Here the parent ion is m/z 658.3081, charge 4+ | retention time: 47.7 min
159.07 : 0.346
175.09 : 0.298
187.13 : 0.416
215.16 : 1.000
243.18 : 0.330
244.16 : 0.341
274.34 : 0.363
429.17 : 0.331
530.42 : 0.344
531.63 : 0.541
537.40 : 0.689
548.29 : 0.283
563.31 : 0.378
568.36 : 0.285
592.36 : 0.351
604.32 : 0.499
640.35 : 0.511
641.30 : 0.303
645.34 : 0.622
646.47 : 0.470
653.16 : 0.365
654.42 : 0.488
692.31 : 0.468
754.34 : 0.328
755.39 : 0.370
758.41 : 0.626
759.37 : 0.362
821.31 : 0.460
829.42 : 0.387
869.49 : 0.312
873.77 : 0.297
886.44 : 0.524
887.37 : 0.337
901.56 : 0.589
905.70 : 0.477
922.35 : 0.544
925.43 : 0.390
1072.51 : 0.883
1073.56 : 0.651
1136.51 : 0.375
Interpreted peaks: 159.07 [imm. W] | 175.09 [y1] | 274.34 [y2] | 537.40 [b13+++] | 548.29 [b5] | 563.31 [y4] | 604.32 [b15+++] | 692.31 [y5] | 821.31 [y6] | 905.70 [b15++] | 922.35 [y7] | 1136.51 [y9]
Assignment: KQGPHFAEYLHWDVTEEC[Carbamidomethyl]EVR
Probability: 0.99
Elemental formula: C117H168N32O36S
Mass error: +0.5 ppm
Backbone bonds with an ion: 9 of 20
From protein: Myomesin-2 (MYOM2, P54296)
Protein's organism: Homo sapiens
Observed mass: 2629.203 Da
Residues the ladder does not order: K1-H5, F6-W12, C18-E19

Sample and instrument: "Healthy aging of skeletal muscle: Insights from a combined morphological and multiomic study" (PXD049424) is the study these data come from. Taxon: Homo sapiens. Enzyme: trypsin. Note that the data were acquired on Orbitrap Fusion Lumos with HCD fragmentation. Fragments were measured at unit resolution, so match them within 0.5 m/z.